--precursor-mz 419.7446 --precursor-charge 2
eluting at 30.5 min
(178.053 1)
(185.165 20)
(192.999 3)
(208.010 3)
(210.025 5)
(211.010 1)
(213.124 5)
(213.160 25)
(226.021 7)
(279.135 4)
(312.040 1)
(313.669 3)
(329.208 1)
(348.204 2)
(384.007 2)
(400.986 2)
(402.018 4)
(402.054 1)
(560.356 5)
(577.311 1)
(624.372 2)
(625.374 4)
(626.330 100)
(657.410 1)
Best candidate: VLPHIPY
Conf.: favoured, 65%
Observed mass: 837.475 Da
Fragment annotation:
(178.053 1) [unknown]
(185.165 20) [a2]
(192.999 3) [unknown]
(208.010 3) [unknown]
(210.025 5) [unknown]
(211.010 1) [unknown]
(213.124 5) [unknown]
(213.160 25) [b2]
(226.021 7) [unknown]
(279.135 4) [y2]
(312.040 1) [unknown]
(313.669 3) [y5(2+)]
(329.208 1) [b6(2+)]
(348.204 2) [internal LPH]
(384.007 2) [unknown]
(400.986 2) [unknown]
(402.018 4) [unknown]
(402.054 1) [unknown]
(560.356 5) [b5]
(577.311 1) [unknown]
(624.372 2) [unknown]
(625.374 4) [unknown]
(626.330 100) [y5]
(657.410 1) [b6]

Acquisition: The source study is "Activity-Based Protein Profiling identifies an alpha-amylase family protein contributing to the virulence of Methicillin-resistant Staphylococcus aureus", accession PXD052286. Sample: Staphylococcus aureus. Experimental condition: strain: USA300 JE2; material: cells; medium: tryptic soy agar with 100 mM MgCl2; time: 24 h growth; extract: streptavidin enrichment of probe-labelled proteins. Cleavage enzyme: trypsin. The measurements used LTQ Orbitrap as the mass spectrometer and CID for fragmentation.